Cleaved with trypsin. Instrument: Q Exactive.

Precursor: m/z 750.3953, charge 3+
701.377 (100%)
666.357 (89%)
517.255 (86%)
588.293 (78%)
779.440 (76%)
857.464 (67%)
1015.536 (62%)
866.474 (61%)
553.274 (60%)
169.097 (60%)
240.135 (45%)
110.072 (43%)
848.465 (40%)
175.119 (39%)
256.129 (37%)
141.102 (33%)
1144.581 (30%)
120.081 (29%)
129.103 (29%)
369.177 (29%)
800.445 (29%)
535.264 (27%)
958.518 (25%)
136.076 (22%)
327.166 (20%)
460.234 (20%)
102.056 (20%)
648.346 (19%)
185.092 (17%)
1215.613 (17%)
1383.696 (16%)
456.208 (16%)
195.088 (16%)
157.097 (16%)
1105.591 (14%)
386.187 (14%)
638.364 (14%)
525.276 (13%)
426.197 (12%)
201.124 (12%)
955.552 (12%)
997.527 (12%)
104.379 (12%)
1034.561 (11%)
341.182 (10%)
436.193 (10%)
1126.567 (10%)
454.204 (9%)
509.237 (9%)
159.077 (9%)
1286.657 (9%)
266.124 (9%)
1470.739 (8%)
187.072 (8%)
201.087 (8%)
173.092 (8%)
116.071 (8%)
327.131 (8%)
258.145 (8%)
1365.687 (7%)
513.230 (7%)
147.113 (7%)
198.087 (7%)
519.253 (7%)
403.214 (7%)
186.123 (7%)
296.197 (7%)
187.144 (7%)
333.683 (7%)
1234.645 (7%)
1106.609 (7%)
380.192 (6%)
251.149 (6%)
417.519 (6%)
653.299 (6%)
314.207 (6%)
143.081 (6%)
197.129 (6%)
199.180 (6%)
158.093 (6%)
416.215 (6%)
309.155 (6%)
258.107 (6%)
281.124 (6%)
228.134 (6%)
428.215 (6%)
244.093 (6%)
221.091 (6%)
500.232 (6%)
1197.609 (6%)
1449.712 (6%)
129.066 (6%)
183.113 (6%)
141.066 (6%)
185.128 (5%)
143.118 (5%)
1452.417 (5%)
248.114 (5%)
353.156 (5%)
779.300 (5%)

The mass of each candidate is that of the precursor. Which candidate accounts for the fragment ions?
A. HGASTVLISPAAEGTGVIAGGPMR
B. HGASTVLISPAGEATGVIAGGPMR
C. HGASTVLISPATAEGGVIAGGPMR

HGASTVLISPAAEGTGVIAGGPMR, candidate A. Ion matches (b and y): 27 for A, 24 for B and 23 for C.

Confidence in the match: 99%
Annotated peaks: {"y(1)": 175.119, "y(3)": 403.214, "y(4)": 460.234, "y(5)": 517.255, "y(6)": 588.293, "y(7)": 701.377, "y(8)": 800.445, "y(9)": 857.464, "y(10)": 958.518, "y(11)": 1015.536, "y(12)": 1144.581, "y(13)": 1215.613, "y(14)": 1286.657, "y(15)": 1383.696, "y(16)": 1470.739, "b(2)": 195.088, "b(3)": 266.124, "b(4)": 353.156, "b(5)": 454.204, "b(6)": 553.274, "b(7)": 666.357, "b(7)++": 333.683, "b(8)": 779.440, "b(9)": 866.474, "b(11)": 1034.561, "b(12)": 1105.591, "b(13)": 1234.645, "y(1)-NH3": 158.093, "y(3)-NH3": 386.187, "y(5)-NH3": 500.232, "y(11)-H2O": 997.527, "y(12)-H2O": 1126.567, "y(13)-H2O": 1197.609, "y(15)-H2O": 1365.687, "b(3)-H2O": 248.114, "b(5)-H2O": 436.193, "b(6)-H2O": 535.264, "b(7)-H2O": 648.346, "b(9)-H2O": 848.465, "a(6)": 525.276, "a(7)": 638.364, "int. GA": 129.066, "int. GV-CO": 129.103, "int. AS-H2O": 141.066, "int. PA-CO": 141.102, "int. AA": 143.081, "int. GV": 157.097, "int. AS": 159.077, "int. PA": 169.097, "int. AE-CO": 173.092, "int. TV-H2O": 183.113, "int. SP": 185.092, "int. IA": 185.128, "int. EG": 187.072, "int. AE": 201.087, "int. TV": 201.124, "int. PAA": 240.135, "int. SPA": 256.129, "int. AEG": 258.107, "int. TGV": 258.145, "int. TVL-H2O": 296.197, "int. TVL": 314.207, "int. SPAA": 327.166, "int. PAAE": 369.177, "int. PAAEG": 426.197, "imm(E)": 102.056, "imm(H)": 110.072}